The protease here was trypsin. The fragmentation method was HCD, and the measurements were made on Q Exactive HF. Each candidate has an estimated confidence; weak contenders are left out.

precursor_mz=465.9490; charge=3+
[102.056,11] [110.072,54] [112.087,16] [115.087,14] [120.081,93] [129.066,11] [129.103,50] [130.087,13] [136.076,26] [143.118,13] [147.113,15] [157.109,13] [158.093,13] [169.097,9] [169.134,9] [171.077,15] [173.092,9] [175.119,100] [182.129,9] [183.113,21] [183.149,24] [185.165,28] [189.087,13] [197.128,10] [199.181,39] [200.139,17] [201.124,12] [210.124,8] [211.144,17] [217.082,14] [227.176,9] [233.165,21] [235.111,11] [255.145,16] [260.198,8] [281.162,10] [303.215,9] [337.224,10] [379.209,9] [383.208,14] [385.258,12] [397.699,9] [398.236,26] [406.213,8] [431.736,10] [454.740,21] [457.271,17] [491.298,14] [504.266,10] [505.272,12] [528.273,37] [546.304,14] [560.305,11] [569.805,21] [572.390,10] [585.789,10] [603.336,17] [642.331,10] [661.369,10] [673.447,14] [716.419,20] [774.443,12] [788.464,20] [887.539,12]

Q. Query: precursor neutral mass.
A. Take the m/z, subtract 1.00728, multiply what remains by 3, and you get 1394.825 Da.

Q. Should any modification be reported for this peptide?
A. No, nothing to report.

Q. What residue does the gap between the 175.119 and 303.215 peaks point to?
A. With a residue mass of 128.095, lysine (K) matches the gap of 128.096.

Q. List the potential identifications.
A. QVAPLVDTGLVKR, probability 0.99

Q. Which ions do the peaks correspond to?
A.
175.119	y1
788.464	y7
200.139	a2
112.087	R-NH3 immonium
491.298	b5-H2O
673.447	y6
157.109	y1-H2O
158.093	y1-NH3
385.258	y3-NH3
887.539	y8
572.390	y5
281.162	b3-H2O
337.224	y6++
303.215	y2
210.124	b2-H2O